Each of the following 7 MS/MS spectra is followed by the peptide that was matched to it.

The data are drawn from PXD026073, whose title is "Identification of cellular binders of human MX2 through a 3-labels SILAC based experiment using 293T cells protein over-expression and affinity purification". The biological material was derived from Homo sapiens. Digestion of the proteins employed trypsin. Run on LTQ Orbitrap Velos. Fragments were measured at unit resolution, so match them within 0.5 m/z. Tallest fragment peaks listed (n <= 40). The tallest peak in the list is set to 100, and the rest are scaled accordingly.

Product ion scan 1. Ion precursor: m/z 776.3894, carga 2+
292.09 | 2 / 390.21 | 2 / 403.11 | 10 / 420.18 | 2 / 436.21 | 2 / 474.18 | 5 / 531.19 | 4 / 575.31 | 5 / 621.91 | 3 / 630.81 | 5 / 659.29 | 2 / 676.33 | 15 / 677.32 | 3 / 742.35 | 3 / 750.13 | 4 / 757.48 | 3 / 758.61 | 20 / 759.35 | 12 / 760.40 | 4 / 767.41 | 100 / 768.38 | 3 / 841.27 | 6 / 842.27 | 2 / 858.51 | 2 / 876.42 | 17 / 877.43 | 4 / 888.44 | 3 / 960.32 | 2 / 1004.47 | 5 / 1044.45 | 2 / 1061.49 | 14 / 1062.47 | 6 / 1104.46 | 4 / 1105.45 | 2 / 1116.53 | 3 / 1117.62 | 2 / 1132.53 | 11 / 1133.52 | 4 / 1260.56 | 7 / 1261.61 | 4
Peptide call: QYQAGQTVTC[+57.0215]FLK[+8.0142] (99%)
PTMs: carbamidomethylation on C10 and a heavy SILAC label on K13; Matched intensity: 76%
Peak annotations:
292.09 | 2 b2 / 390.21 | 2 ? / 403.11 | 10 b3-NH3 / 420.18 | 2 b3 / 436.21 | 2 ? / 474.18 | 5 b4-NH3 / 531.19 | 4 b5-NH3 / 575.31 | 5 y4 / 621.91 | 3 ? / 630.81 | 5 y11 2+ / 659.29 | 2 ? / 676.33 | 15 y5 / 677.32 | 3 y5 isotope / 742.35 | 3 ? / 750.13 | 4 ? / 757.48 | 3 y6-H2O / 758.61 | 20 ? / 759.35 | 12 b7-H2O / 760.40 | 4 ? / 767.41 | 100 prec-H2O 2+ / 768.38 | 3 ? / 841.27 | 6 ? / 842.27 | 2 ? / 858.51 | 2 ? / 876.42 | 17 y7 or b8 / 877.43 | 4 ? / 888.44 | 3 ? / 960.32 | 2 b9-NH3 / 1004.47 | 5 y8 / 1044.45 | 2 y9-NH3 / 1061.49 | 14 y9 / 1062.47 | 6 y9 isotope / 1104.46 | 4 ? / 1105.45 | 2 ? / 1116.53 | 3 ? / 1117.62 | 2 ? / 1132.53 | 11 y10 / 1133.52 | 4 y10 isotope / 1260.56 | 7 y11 / 1261.61 | 4 y11 isotope

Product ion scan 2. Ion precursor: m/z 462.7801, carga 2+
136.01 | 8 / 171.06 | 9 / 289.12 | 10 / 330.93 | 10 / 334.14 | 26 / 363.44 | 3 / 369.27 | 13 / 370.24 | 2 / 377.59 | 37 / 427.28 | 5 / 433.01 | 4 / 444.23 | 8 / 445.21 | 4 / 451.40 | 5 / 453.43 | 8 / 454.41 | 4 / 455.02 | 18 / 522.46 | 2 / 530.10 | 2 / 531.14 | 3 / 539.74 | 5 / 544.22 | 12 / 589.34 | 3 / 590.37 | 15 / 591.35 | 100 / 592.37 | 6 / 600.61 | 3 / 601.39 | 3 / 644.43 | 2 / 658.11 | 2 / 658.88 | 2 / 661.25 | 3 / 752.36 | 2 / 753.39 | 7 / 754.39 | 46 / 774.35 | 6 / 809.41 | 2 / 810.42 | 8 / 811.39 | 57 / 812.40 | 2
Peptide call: IGYPVMIK[+4.0251] (99%)
PTMs: a SILAC label on K8; Matched intensity: 64%
Peak annotations:
136.01 | 8 immonium Y / 171.06 | 9 b2 / 289.12 | 10 ? / 330.93 | 10 ? / 334.14 | 26 b3 / 363.44 | 3 ? / 369.27 | 13 ? / 370.24 | 2 ? / 377.59 | 37 y6 2+ / 427.28 | 5 ? / 433.01 | 4 ? / 444.23 | 8 ? / 445.21 | 4 ? / 451.40 | 5 ? / 453.43 | 8 ? / 454.41 | 4 ? / 455.02 | 18 ? / 522.46 | 2 ? / 530.10 | 2 ? / 531.14 | 3 ? / 539.74 | 5 ? / 544.22 | 12 ? / 589.34 | 3 ? / 590.37 | 15 ? / 591.35 | 100 y5 / 592.37 | 6 y5 isotope / 600.61 | 3 ? / 601.39 | 3 ? / 644.43 | 2 ? / 658.11 | 2 ? / 658.88 | 2 ? / 661.25 | 3 b6 / 752.36 | 2 ? / 753.39 | 7 ? / 754.39 | 46 y6 / 774.35 | 6 b7 / 809.41 | 2 ? / 810.42 | 8 ? / 811.39 | 57 y7 / 812.40 | 2 y7 isotope

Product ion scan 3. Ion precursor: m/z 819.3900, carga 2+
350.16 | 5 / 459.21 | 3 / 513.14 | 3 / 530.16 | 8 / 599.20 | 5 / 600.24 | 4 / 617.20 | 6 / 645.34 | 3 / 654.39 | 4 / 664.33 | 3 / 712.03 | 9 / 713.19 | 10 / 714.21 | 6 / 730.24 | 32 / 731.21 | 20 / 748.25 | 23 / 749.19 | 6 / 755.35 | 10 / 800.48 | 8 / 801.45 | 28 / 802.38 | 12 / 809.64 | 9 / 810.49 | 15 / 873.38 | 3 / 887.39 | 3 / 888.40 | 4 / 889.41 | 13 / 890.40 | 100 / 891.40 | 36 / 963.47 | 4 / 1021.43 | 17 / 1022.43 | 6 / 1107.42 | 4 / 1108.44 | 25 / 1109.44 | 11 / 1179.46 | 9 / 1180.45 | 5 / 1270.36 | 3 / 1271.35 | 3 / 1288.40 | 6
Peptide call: NTDQASMPENTVAQK[+4.0251] (99%)
PTMs: a SILAC label on K15; Matched intensity: 72%
Peak annotations:
350.16 | 5 y3 / 459.21 | 3 b4 / 513.14 | 3 b5-NH3 / 530.16 | 8 b5 / 599.20 | 5 b6-H2O / 600.24 | 4 ? / 617.20 | 6 b6 / 645.34 | 3 y12-H2O 2+ / 654.39 | 4 y12 2+ / 664.33 | 3 y6 / 712.03 | 9 y13 2+ / 713.19 | 10 ? / 714.21 | 6 ? / 730.24 | 32 b7-H2O / 731.21 | 20 ? / 748.25 | 23 b7 / 749.19 | 6 b7 isotope / 755.35 | 10 ? / 800.48 | 8 ? / 801.45 | 28 ? / 802.38 | 12 ? / 809.64 | 9 ? / 810.49 | 15 prec-H2O 2+ / 873.38 | 3 y8-NH3 / 887.39 | 3 ? / 888.40 | 4 ? / 889.41 | 13 ? / 890.40 | 100 y8 / 891.40 | 36 y8 isotope / 963.47 | 4 ? / 1021.43 | 17 y9 / 1022.43 | 6 y9 isotope / 1107.42 | 4 ? / 1108.44 | 25 y10 / 1109.44 | 11 y10 isotope / 1179.46 | 9 y11 / 1180.45 | 5 y11 isotope / 1270.36 | 3 b12-H2O / 1271.35 | 3 ? / 1288.40 | 6 b12

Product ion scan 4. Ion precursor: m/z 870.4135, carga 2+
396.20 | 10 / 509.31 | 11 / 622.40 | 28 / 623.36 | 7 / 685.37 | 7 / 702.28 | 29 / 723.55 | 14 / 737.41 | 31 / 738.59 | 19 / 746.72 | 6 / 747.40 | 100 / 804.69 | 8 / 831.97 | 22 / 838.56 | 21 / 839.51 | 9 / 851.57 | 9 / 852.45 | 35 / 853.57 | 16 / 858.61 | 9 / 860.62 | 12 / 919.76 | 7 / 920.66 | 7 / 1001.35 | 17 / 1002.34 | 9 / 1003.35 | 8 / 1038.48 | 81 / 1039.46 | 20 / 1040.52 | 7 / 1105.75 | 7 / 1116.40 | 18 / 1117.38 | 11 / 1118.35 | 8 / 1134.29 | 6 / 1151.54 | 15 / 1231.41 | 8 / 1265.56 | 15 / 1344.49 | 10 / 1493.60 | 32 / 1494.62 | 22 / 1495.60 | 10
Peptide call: MDPMNIWDDIITNR[+6.0201] (99%)
PTMs: a heavy SILAC label on R14; Matched intensity: 70%
Peak annotations:
396.20 | 10 y3 / 509.31 | 11 y4 / 622.40 | 28 y5 / 623.36 | 7 y5 isotope / 685.37 | 7 b6-NH3 / 702.28 | 29 b6 / 723.55 | 14 ? / 737.41 | 31 y6 / 738.59 | 19 y6 isotope / 746.72 | 6 ? / 747.40 | 100 y12 2+ / 804.69 | 8 ? / 831.97 | 22 ? / 838.56 | 21 ? / 839.51 | 9 ? / 851.57 | 9 ? / 852.45 | 35 y7 / 853.57 | 16 y7 isotope / 858.61 | 9 ? / 860.62 | 12 ? / 919.76 | 7 ? / 920.66 | 7 ? / 1001.35 | 17 ? / 1002.34 | 9 ? / 1003.35 | 8 ? / 1038.48 | 81 y8 / 1039.46 | 20 y8 isotope / 1040.52 | 7 ? / 1105.75 | 7 ? / 1116.40 | 18 ? / 1117.38 | 11 ? / 1118.35 | 8 b9 / 1134.29 | 6 ? / 1151.54 | 15 y9 / 1231.41 | 8 b10 / 1265.56 | 15 y10 / 1344.49 | 10 b11 / 1493.60 | 32 y12 / 1494.62 | 22 y12 isotope / 1495.60 | 10 ?

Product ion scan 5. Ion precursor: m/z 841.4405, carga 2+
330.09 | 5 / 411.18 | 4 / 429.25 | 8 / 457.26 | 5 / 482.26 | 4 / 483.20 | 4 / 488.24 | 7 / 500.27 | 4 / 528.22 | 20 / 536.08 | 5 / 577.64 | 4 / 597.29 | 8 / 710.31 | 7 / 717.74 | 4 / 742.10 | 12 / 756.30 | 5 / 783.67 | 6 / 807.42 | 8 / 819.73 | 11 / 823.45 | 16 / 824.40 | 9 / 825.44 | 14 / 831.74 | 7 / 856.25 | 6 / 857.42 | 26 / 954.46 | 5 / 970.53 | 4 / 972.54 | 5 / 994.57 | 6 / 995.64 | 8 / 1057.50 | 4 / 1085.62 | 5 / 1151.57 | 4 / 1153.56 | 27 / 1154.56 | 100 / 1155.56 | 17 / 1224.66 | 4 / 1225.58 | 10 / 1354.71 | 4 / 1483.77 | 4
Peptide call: VVEEAPSIFLDAETR[+6.0201] (99%)
PTMs: a heavy SILAC label on R15; Matched intensity: 61%
Peak annotations:
330.09 | 5 ? / 411.18 | 4 y3 / 429.25 | 8 ? / 457.26 | 5 b4 / 482.26 | 4 y4 / 483.20 | 4 ? / 488.24 | 7 ? / 500.27 | 4 a5 / 528.22 | 20 b5 / 536.08 | 5 ? / 577.64 | 4 ? / 597.29 | 8 y5 / 710.31 | 7 y6 / 717.74 | 4 ? / 742.10 | 12 ? / 756.30 | 5 ? / 783.67 | 6 ? / 807.42 | 8 b8-H2O / 819.73 | 11 ? / 823.45 | 16 ? / 824.40 | 9 ? / 825.44 | 14 b8 / 831.74 | 7 ? / 856.25 | 6 ? / 857.42 | 26 y7 / 954.46 | 5 b9-H2O / 970.53 | 4 y8 / 972.54 | 5 b9 / 994.57 | 6 ? / 995.64 | 8 ? / 1057.50 | 4 y9 / 1085.62 | 5 b10 / 1151.57 | 4 ? / 1153.56 | 27 ? / 1154.56 | 100 y10 / 1155.56 | 17 y10 isotope / 1224.66 | 4 ? / 1225.58 | 10 y11 / 1354.71 | 4 y12 / 1483.77 | 4 ?

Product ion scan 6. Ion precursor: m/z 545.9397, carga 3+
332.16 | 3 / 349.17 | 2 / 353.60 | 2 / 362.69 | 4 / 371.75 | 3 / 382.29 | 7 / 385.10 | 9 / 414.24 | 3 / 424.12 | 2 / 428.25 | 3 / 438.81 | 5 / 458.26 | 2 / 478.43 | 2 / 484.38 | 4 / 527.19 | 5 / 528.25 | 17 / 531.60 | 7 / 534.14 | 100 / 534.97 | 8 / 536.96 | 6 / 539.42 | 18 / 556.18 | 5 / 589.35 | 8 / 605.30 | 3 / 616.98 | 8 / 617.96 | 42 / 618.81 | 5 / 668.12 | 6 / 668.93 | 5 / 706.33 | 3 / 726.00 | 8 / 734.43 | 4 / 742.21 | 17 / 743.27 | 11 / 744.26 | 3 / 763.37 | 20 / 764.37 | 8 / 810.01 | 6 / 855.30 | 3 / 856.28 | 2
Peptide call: QGDTGDWIGTFLGHK[+4.0251] (99%)
PTMs: a SILAC label on K15; Matched intensity: 39%
Peak annotations:
332.16 | 3 ? / 349.17 | 2 ? / 353.60 | 2 ? / 362.69 | 4 ? / 371.75 | 3 ? / 382.29 | 7 y7 2+ / 385.10 | 9 b4-NH3 / 414.24 | 3 ? / 424.12 | 2 ? / 428.25 | 3 ? / 438.81 | 5 y8 2+ / 458.26 | 2 y4 / 478.43 | 2 ? / 484.38 | 4 ? / 527.19 | 5 ? / 528.25 | 17 ? / 531.60 | 7 ? / 534.14 | 100 ? / 534.97 | 8 ? / 536.96 | 6 ? / 539.42 | 18 ? / 556.18 | 5 b6-H2O / 589.35 | 8 y10 2+ / 605.30 | 3 y5 / 616.98 | 8 ? / 617.96 | 42 y11 2+ / 618.81 | 5 ? / 668.12 | 6 ? / 668.93 | 5 ? / 706.33 | 3 y6 / 726.00 | 8 y13 2+ / 734.43 | 4 ? / 742.21 | 17 b7-H2O / 743.27 | 11 b7-H2O isotope / 744.26 | 3 ? / 763.37 | 20 y7 / 764.37 | 8 y7 isotope / 810.01 | 6 ? / 855.30 | 3 ? / 856.28 | 2 ?

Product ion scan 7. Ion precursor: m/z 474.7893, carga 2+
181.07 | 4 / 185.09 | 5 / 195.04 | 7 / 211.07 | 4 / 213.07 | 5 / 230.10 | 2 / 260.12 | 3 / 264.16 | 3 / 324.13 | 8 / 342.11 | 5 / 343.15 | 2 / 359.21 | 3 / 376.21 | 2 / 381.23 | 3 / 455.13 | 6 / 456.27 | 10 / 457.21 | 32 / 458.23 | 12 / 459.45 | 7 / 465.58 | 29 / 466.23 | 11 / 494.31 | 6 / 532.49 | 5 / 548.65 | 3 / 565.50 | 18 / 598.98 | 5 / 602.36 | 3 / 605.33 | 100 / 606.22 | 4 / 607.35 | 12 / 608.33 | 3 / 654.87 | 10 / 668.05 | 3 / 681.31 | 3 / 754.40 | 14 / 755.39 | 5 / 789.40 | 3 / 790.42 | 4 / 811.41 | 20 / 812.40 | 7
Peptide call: HGFLILSR[+6.0201] (99%)
PTMs: a heavy SILAC label on R8; Matched intensity: 34%
Peak annotations:
181.07 | 4 y1 / 185.09 | 5 ? / 195.04 | 7 b2 / 211.07 | 4 ? / 213.07 | 5 ? / 230.10 | 2 ? / 260.12 | 3 ? / 264.16 | 3 ? / 324.13 | 8 b3-H2O / 342.11 | 5 b3 / 343.15 | 2 ? / 359.21 | 3 ? / 376.21 | 2 ? / 381.23 | 3 y3 / 455.13 | 6 b4 / 456.27 | 10 ? / 457.21 | 32 ? / 458.23 | 12 ? / 459.45 | 7 ? / 465.58 | 29 prec-H2O 2+ / 466.23 | 11 ? / 494.31 | 6 y4 / 532.49 | 5 ? / 548.65 | 3 ? / 565.50 | 18 ? / 598.98 | 5 ? / 602.36 | 3 ? / 605.33 | 100 ? / 606.22 | 4 ? / 607.35 | 12 y5 / 608.33 | 3 y5 isotope / 654.87 | 10 ? / 668.05 | 3 ? / 681.31 | 3 b6 / 754.40 | 14 y6 / 755.39 | 5 y6 isotope / 789.40 | 3 ? / 790.42 | 4 ? / 811.41 | 20 y7 / 812.40 | 7 y7 isotope